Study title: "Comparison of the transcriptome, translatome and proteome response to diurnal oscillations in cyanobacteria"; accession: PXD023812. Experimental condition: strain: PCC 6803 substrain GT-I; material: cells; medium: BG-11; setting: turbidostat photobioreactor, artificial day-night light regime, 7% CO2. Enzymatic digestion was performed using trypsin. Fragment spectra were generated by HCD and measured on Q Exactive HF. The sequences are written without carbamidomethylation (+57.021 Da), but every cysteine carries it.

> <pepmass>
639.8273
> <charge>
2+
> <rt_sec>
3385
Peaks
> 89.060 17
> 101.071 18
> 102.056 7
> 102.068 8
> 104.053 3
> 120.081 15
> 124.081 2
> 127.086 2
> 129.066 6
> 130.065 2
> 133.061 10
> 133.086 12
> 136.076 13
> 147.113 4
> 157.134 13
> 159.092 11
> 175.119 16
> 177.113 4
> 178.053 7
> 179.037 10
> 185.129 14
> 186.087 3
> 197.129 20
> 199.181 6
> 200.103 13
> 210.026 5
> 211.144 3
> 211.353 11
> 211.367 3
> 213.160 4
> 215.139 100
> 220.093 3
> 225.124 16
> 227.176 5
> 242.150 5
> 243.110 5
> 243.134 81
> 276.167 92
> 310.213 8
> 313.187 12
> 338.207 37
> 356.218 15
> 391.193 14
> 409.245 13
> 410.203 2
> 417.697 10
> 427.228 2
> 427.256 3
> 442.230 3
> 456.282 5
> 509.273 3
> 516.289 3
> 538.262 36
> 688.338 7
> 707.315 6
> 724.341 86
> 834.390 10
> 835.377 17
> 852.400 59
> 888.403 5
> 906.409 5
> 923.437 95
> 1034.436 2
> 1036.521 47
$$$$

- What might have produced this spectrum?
  ELLAQWFN(deam)TR
Chance of being right: 99%

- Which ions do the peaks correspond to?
  immonium Q (101.071), a1 (102.056), immonium F (120.081), int LA-28 (157.134), immonium W (159.092), y1 (175.119), int LA (185.129), int LL-28 (199.181), int AQ (200.103), a2 (215.139), b2-18 (225.124), int LL (227.176), b2 (243.134), y2 (276.167), int LAQ (313.187), b3-18 (338.207), b3 (356.218), y3 (391.193), b4-18 (409.245), y6-18^2 (417.697), b4 (427.256), y4 (538.262), y5-17 (707.315), y5 (724.341), y6-18 (834.390), y6-17 (835.377), y6 (852.400), y7-17 (906.409), y7 (923.437), y8 (1036.521)

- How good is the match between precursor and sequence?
  m/z (calc) = 639.8275; error = -0.3 ppm.

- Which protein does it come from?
  Ferredoxin-dependent glutamate synthase 2 (gltS, P55038), residues 89 to 98.

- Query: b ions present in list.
  b2, b3 and b4.

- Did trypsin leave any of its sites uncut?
  Missed sites: 0.